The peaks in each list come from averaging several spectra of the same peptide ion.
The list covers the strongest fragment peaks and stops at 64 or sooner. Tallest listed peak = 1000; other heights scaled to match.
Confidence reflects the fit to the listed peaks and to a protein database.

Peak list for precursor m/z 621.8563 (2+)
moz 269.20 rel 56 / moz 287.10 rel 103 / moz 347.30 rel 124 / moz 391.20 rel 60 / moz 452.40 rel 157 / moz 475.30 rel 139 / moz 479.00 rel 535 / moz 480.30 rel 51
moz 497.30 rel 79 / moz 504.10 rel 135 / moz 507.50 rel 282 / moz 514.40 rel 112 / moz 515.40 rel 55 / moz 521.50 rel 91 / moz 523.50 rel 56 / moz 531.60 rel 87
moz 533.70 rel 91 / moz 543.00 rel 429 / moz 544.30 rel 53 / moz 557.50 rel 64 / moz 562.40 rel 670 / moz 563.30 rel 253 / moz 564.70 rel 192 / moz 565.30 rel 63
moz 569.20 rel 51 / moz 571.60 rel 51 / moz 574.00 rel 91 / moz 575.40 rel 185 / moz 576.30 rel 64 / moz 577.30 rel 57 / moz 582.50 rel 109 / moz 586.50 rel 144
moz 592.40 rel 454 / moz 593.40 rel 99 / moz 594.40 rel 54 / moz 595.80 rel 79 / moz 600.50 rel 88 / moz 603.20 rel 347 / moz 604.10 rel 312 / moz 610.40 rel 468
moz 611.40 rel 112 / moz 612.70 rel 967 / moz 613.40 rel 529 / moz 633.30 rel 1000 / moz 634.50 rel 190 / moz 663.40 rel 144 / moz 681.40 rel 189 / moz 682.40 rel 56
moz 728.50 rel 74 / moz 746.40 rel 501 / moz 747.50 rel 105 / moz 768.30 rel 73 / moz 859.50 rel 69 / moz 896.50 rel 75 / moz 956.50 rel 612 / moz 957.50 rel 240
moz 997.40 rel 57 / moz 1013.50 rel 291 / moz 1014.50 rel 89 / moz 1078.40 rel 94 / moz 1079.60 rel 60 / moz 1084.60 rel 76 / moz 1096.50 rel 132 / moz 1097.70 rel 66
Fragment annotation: b4-H2O 269.20, b4 287.10, y3 347.30, y4 475.30, y9²⁺ 479.00, b6 497.30, y10²⁺ 507.50, y11²⁺ 543.00, y5-H2O 544.30, y5 562.40, y5 13C 563.30, y12²⁺ 586.50, b7-H2O 592.40, b7-H2O 13C 593.40, b7 610.40, b7 13C 611.40, prec-H2O²⁺ 612.70, y6 633.30, b8-H2O 663.40, b8 681.40, b8 13C 682.40, y7-H2O 728.50, y7 746.40, y7 13C 747.50, b9 768.30, y8 859.50, b10 896.50, y9 956.50, y9 13C 957.50, b11 997.40, y10 1013.50, y10 13C 1014.50, y11 1084.60, b12 1096.50, b12 13C 1097.70
Peptide call: ASAGPLIASQTVK
Probability correct: 0.99
Modified residues: none
Molecular formula: C54H95N15O18
Share of listed intensity explained: 71%
Cleavages seen: 12 of 12
Source protein: Probable proteasome subunit beta type-5 (pts1, P30655)
Protein's organism: Schizosaccharomyces pombe

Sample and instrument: The sample was sourced from Schizosaccharomyces pombe. Precursor fragmentation: CID. Low-resolution MS/MS; allow 0.5 m/z on fragment masses.